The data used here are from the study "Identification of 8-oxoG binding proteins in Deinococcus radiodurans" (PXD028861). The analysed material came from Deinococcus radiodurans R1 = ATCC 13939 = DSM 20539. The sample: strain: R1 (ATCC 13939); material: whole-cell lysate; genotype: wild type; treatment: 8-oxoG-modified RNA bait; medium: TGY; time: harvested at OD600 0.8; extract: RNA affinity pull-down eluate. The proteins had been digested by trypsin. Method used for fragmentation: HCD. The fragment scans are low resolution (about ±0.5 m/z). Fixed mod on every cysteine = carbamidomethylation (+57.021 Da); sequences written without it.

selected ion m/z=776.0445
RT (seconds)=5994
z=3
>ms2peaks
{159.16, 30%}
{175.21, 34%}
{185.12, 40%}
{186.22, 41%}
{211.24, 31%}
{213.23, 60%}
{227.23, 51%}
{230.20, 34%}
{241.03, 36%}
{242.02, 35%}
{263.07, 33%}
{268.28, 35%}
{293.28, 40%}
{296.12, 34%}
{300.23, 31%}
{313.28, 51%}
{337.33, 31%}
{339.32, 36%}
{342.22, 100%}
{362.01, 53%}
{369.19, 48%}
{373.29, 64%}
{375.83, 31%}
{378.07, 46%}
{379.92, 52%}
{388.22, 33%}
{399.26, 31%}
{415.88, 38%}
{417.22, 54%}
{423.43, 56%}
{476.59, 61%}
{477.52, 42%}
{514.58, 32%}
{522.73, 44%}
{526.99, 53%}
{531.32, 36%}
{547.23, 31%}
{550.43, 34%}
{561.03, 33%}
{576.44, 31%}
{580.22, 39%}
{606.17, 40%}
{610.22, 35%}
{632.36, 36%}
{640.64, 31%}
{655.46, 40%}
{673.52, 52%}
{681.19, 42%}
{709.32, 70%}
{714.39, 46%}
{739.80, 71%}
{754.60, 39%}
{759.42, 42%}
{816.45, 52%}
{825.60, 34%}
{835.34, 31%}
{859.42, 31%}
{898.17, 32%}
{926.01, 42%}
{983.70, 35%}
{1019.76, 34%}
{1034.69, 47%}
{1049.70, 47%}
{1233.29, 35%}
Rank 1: RVGEGGVVVPVPSLDDADGEPDF (confidence 0.90)
Modifications: none
Molecular formula: C101H156N26O37
Theoretical neutral mass: 2325.1125 Da
Precursor error: -0.3 ppm
Matched intensity: 8%
Bond coverage: 4 of 22
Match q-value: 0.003
Precursor neutral mass: 2325.112 Da
Residues whose order the peaks leave open: R1-G3, E4-V7, V9-V11, P12-F23
Explained peaks: b3 (313.28); b7 (655.46); b8 (754.60); b11 (1049.70); y3 or b8^2 (378.07)